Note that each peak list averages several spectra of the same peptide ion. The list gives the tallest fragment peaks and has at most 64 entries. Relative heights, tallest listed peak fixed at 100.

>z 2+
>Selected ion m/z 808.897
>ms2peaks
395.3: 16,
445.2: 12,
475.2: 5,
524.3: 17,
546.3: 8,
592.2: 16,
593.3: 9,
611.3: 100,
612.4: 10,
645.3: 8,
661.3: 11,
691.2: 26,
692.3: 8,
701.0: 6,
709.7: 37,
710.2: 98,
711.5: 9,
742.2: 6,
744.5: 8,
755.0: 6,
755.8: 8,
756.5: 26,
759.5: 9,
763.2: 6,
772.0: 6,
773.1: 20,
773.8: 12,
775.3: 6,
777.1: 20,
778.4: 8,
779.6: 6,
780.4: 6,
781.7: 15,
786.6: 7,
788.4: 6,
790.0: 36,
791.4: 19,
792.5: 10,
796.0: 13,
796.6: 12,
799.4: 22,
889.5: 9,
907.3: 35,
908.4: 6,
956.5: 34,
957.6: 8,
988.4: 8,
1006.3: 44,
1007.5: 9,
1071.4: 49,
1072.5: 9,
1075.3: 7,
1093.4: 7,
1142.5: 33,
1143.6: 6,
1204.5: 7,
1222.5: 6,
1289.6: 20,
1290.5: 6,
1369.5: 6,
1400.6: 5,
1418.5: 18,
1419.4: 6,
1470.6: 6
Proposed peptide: VVEM[Oxidation]ADFVVSEFTK
Est. probability: 99%
Modifications: oxidation on M4; Elemental formula: C73H113N15O24S; Protein match: Cys-Gly metallodipeptidase dug1 (dug1, Q9P6I2); Location: 42-55; Order taken from the database: F7-V8
Fragment annotation:
mz,ion
395.3,y3 +FTK
524.3,y4 +E
611.3,y5 +S
710.2,y6 +V
956.5,y8 +FV
1071.4,y9 +D
1142.5,y10 +A
1289.6,y11 +M[Oxidation]
645.3,y11²⁺
1418.5,y12 +E
709.7,y12²⁺
759.5,y13²⁺ +V
475.2,b4
546.3,b5 +A
661.3,b6 +D
907.3,b8 +FV
1006.3,b9 +V
1093.4,b10 +S
1222.5,b11 +E
1369.5,b12 +F
1470.6,b13 +T
791.4,y7-H2O
1400.6,y12-H2O
988.4,b9-H2O
1075.3,b10-H2O
1204.5,b11-H2O
780.4,a7
612.4,y5 13C
792.5,y7-H2O 13C
908.4,b8 13C
957.6,y8 13C
1072.5,y9 13C
1143.6,y10 13C
1290.5,y11 13C
1419.4,y12 13C

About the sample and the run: Sample origin: Schizosaccharomyces pombe. Fragmentation | CID. Expect fragment mass errors of up to 0.5 m/z.